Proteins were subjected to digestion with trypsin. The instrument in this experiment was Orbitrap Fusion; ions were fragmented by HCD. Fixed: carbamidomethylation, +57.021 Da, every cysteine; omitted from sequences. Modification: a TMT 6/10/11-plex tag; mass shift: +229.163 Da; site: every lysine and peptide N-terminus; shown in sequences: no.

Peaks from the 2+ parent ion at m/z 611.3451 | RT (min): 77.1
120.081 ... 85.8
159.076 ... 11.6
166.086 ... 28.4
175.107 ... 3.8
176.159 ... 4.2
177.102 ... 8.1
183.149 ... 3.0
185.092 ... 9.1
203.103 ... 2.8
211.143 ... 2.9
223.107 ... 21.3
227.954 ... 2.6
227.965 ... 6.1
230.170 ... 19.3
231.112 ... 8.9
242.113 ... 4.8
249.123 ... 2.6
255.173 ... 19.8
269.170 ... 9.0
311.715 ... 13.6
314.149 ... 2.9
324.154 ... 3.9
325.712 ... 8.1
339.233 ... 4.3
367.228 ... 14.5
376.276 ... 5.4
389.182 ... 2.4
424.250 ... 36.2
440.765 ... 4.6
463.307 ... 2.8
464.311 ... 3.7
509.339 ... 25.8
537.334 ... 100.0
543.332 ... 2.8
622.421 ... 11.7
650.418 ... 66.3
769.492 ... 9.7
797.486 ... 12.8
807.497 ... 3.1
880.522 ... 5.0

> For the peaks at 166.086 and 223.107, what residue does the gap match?
A gap of 57.021 fits glycine (G), residue mass 57.021.

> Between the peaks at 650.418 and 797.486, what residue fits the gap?
The separation is 147.068, consistent with phenylalanine (F) at residue mass 147.068.

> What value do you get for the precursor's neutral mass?
The m/z less the proton mass (1.00728), all multiplied by 2, is 1220.676 Da.

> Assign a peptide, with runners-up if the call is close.
HGLIFTTGF
Confidence: secure, 99%

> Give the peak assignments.
y1 166.09
y2 223.11
y3 324.15
b1 367.23
b2 424.25
b3 537.33
b4 650.42
b4++ 325.71
b5 797.49
b6-H2O 880.52
b6-H2O++ 440.77
a1 339.23
a3 509.34
a4 622.42
a5 769.49
int TG 159.08
int TT-CO 175.11
int TT-H2O 185.09
int TT 203.10
int FT-H2O 231.11
int FT 249.12
Imm-F 120.08
whole tag 230.17